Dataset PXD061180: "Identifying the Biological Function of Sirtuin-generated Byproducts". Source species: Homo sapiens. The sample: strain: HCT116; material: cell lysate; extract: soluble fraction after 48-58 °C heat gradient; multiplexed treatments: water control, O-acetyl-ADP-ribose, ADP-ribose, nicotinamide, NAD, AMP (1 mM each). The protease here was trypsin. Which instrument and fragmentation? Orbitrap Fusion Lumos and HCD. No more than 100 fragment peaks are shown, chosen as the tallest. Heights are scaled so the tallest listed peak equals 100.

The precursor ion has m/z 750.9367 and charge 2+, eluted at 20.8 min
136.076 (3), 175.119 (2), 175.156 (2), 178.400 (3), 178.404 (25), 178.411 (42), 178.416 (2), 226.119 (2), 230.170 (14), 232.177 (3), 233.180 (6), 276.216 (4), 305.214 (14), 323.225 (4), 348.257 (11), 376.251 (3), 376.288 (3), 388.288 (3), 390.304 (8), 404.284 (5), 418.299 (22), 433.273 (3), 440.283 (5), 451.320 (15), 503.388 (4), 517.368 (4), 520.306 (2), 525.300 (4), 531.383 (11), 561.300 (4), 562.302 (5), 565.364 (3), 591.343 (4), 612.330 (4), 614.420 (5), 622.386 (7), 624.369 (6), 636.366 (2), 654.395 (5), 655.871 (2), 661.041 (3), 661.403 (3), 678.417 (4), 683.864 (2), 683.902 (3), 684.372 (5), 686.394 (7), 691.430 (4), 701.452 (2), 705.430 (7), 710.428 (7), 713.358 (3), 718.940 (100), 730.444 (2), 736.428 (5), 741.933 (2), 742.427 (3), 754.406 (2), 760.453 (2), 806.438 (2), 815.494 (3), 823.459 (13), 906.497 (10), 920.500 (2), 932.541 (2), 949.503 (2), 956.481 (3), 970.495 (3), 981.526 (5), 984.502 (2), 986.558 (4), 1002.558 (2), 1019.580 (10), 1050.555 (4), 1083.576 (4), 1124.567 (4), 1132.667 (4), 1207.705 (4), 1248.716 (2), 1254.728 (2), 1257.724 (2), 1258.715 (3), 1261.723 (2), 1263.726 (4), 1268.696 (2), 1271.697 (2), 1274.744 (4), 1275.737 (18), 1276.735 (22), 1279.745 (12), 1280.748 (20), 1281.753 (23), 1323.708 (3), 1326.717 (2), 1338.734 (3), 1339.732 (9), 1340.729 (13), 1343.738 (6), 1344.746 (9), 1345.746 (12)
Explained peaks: [(718.940, "p-CH4SO++"), (418.299, "b1"), (451.320, "y1"), (305.214, "whole tag"), (823.459, "y5"), (531.383, "b2"), (1019.580, "y7-CH4SO"), (906.497, "y6-CH4SO"), (390.304, "a1"), (622.386, "y3"), (614.420, "b3-CH4SO"), (736.428, "y4"), (1083.576, "y7"), (986.558, "b7-CH4SO"), (678.417, "b3"), (1050.555, "b7"), (503.388, "a2"), (970.495, "y6"), (742.427, "p-NH3++"), (565.364, "y2"), (815.494, "b5-CH4SO"), (741.933, "p-H2O++"), (806.438, "y5-NH3"), (701.452, "b4-CH4SO")]
Proposed peptide: [TMTpro]-LLM[Oxidation]SNGNK[TMTpro]
Certainty: 99%
Mods: a TMTpro tag on the N-terminus, oxidation on M3 and a TMTpro tag on K8
Molecular formula: C52[13C]14H115N13[15N]4O19S
Theoretical neutral mass: 1499.8627 Da
Protein match: TNFAIP3-interacting protein 1 (TNIP1, Q15025)
Residues: 250-257
Taxon: Homo sapiens
Precursor neutral mass: 1499.859 Da
Order taken from the database: none